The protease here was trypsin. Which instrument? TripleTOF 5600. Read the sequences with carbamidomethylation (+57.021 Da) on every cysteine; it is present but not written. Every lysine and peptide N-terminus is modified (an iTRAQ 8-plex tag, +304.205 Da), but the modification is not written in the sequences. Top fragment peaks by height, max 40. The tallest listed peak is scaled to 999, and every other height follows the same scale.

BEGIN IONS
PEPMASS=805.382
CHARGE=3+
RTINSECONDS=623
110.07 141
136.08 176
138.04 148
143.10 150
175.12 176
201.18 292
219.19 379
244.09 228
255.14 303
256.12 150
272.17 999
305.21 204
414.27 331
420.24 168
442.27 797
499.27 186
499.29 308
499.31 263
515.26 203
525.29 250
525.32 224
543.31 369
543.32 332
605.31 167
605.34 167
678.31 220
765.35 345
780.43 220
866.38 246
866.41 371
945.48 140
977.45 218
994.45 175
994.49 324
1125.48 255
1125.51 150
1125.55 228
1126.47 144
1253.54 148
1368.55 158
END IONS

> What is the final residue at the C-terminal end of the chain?
R = arginine.

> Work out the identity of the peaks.
- 175.12: y1
- 272.17: y2
- 515.26: y4
- 765.35: y6
- 866.41: y7
- 994.45: y8
- 1125.51: y9
- 442.27: b1
- 543.32: b2
- 255.14: y2-NH3
- 525.32: b2-H2O
- 780.43: b5-H2O
- 414.27: a1
- 244.09: internal NE
- 110.07: imm(H)
- 136.08: imm(Y)

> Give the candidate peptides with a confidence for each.
  HTPGTFTNEMQTSYNEPR - 0.85
  HTPGTFTNQMQTSYNEPR selected as M+1 - 0.10

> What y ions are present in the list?
y1, y2, y4, y6, y7, y8 and y9.

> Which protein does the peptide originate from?
Small ribosomal subunit protein uS2 (Ahy_A02g009225, A0A445EGE9), residues 111 to 128.

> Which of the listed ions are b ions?
b1 and b2.

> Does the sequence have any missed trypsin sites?
Zero missed sites.